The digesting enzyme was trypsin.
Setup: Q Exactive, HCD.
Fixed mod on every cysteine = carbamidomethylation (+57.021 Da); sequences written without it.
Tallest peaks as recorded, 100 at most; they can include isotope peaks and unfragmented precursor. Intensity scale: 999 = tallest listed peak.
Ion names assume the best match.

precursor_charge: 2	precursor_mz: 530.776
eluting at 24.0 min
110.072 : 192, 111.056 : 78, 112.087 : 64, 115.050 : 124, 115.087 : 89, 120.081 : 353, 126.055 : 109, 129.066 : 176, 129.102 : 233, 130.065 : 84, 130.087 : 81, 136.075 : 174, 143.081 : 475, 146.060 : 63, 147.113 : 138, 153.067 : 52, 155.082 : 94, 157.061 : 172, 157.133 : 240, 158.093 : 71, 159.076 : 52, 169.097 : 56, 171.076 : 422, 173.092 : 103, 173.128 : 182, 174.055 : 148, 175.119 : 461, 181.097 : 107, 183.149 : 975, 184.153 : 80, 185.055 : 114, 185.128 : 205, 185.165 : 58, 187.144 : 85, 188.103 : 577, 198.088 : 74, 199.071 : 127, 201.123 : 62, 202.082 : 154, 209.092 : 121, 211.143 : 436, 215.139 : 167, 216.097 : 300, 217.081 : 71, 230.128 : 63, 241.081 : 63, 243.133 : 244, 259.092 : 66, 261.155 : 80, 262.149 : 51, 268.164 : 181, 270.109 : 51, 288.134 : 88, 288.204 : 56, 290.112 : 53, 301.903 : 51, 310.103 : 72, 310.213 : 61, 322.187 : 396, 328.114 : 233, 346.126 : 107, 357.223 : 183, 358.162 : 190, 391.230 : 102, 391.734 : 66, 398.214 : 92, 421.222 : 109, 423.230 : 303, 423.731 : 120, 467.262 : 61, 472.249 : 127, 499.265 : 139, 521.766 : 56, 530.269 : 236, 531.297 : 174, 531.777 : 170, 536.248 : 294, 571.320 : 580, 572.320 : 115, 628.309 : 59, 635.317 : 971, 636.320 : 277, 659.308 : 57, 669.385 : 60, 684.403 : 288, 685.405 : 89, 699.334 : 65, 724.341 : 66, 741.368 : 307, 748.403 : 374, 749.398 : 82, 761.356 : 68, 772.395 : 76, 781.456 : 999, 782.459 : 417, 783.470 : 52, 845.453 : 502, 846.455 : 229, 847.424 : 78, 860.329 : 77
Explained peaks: 175.119 -> y1 +R; 421.222 -> y3 +M(+15.99)V; 536.248 -> y4 +D; 635.317 -> y5 +V; 748.403 -> y6 +I; 845.453 -> y7 +P; 423.230 -> y7^2+; 216.097 -> b2 +NT; 158.093 -> y1-17; 357.223 -> y3-64; 472.249 -> y4-64; 571.320 -> y5-64; 684.403 -> y6-64; 781.456 -> y7-64; 391.230 -> y7-64^2+; 198.088 -> b2-18; 199.071 -> b2-17; 188.103 -> a2; 521.766 -> p-18^2+; 310.213 -> PIV internal; 112.087 -> imm. R-17; 391.734 -> y7-64^2+ iso1; 423.731 -> y7^2+ iso1; 572.320 -> y5-64 iso1; 636.320 -> y5 iso1; 685.405 -> y6-64 iso1; 782.459 -> y7-64 iso1; 846.455 -> y7 iso1
Possible peptides:
  NTPIVDM(+15.99)VR - 99%
Matched intensity: 43% | Bond coverage: 6 of 8 | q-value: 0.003 | Peptide ends: one end was not made by the enzyme | Order not shown by the fragments: N1-T2, M7-V8